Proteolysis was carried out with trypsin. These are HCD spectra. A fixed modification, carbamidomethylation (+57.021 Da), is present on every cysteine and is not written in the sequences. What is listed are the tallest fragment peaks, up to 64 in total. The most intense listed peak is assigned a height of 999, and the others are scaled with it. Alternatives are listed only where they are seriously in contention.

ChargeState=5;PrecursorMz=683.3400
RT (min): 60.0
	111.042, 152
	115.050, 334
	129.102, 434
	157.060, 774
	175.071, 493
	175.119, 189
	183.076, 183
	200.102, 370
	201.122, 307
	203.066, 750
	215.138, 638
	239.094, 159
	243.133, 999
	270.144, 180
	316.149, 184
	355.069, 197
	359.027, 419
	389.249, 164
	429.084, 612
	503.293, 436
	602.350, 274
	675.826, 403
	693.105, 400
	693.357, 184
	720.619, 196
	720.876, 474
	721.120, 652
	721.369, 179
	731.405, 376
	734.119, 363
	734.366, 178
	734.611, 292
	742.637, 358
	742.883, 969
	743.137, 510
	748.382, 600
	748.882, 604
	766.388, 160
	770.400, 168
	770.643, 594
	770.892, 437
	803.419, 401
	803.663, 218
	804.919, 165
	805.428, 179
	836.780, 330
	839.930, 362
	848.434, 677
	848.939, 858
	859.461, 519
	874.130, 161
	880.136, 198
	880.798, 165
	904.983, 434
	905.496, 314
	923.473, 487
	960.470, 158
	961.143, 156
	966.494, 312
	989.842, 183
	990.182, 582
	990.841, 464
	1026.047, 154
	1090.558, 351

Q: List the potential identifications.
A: SDLEAQ[Deamidated]MESLKEELLSLKQNHEQEVNTLR
Estimated confidence: 0.90
Not ruled out: SDLEAQMESLKEELLSLKQNHEQEVNTLR as its M+1 isotope 0.10
Either deamidation, or the instrument picked a heavier isotope.

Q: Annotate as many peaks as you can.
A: 175.071: a2+ | 175.119: y1+ | 203.066: b2+ | 316.149: b3+ | 389.249: y3+ | 503.293: y4+ | 602.350: y5+ | 675.826: y11-NH3++ | 731.405: y6+ | 748.382: y12++ | 748.882: y12++ 13C | 804.919: y13++ | 836.780: y21+++ | 839.930: y14-NH3++ | 848.434: y14++ | 848.939: y14++ 13C | 859.461: y7+ | 904.983: y15++ | 923.473: y23+++ | 966.494: y24+++ | 990.182: y25+++ | 1026.047: y17++ | 1090.558: y18++

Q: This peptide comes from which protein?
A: Keratin, type I cuticular Ha3-II (KRT33B, Q14525), residues 174 to 202.

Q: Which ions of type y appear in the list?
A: y1, y3, y4, y5, y6, y7, y12, y13, y14, y15, y17, y18, y21, y23, y24 and y25.

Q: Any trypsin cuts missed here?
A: It contains 2, located after K11 and K18.